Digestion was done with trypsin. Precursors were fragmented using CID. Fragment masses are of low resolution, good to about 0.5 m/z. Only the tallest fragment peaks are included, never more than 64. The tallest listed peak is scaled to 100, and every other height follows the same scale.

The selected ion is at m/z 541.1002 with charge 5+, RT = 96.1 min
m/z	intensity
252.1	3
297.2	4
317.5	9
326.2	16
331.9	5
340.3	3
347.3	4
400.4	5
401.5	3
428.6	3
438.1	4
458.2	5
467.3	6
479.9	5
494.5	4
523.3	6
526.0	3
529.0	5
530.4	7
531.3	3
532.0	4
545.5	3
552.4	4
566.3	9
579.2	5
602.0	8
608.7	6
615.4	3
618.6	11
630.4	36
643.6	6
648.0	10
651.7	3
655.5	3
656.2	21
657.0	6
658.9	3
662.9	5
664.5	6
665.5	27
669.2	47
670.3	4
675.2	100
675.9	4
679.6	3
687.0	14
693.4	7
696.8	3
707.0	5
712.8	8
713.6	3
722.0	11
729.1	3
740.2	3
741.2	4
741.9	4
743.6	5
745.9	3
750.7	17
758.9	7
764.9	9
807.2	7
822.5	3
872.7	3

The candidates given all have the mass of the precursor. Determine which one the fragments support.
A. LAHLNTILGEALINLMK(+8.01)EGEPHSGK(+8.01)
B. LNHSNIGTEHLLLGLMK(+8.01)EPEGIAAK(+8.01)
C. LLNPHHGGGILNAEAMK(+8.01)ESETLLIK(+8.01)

Answer B: LNHSNIGTEHLLLGLMK(+8.01)EPEGIAAK(+8.01).

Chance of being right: 0.99
Assignments: y3 (297.2), y5 (467.3), b5 (566.3), y11++ (602.0), y12++ (630.4), y18+++ or b12-H2O++ (656.2), b12++ (665.5), y19-H2O+++ (669.2), y19+++ (675.2), y13++ (687.0), y7 (693.4), y20+++ or b13-H2O++ (712.8), b13++ (722.0), b14++ (750.7), b21+++ (764.9), y8 (822.5)